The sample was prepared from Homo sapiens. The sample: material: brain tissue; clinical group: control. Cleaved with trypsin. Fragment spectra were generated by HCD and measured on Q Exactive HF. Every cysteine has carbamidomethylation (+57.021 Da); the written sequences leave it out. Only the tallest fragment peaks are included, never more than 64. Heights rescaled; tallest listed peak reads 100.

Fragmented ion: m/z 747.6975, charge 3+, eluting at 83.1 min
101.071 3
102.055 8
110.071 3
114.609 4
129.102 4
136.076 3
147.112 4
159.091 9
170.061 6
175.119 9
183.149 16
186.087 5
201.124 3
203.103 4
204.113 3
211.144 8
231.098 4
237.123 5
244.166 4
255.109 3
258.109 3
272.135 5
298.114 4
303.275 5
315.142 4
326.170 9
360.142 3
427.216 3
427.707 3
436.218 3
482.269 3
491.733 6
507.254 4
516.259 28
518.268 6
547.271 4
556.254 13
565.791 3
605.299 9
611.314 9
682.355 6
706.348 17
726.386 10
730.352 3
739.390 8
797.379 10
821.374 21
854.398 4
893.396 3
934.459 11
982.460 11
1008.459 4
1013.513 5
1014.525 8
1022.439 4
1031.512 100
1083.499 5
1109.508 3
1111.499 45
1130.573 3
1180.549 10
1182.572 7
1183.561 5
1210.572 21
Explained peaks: 1031.512 y10, 1111.499 b10, 516.259 y10++, 821.374 y8, 1210.572 b11, 706.348 y7, 183.149 int(PL-CO), 556.254 b10++, 982.460 b9, 934.459 y9, 797.379 b7, 611.314 b5, 326.170 int(EVP), 175.119 y1, 605.299 y6, 102.055 imm E, 211.144 int(PL), 1182.572 a11, 518.268 y5, 491.733 b9++, 682.355 b6, 272.135 b2, 186.087 int(GQ), 1083.499 a10, 854.398 b8, 507.254 y10-H2O++, 427.216 int(PLDT), 255.109 b2-NH3, 427.707 b8++, 258.109 int(QE), 1130.573 y11, 565.791 y11++, 482.269 b4, 101.071 imm Q
Best candidate: DRPLEADGQEVPLDTSGSQAR 99%
Chemical formula: C91H149N29O37
Monoisotopic mass: 2240.0669 Da
Precursor error: +1.7 ppm
Intensity explained: 74%
Bond coverage: 15 of 20
Protein: Calcium/calmodulin-dependent protein kinase kinase 2 (CAMKK2, Q96RR4)
Protein's organism: Homo sapiens
Order taken from the database: D1-R2, P3-L4, G17-A20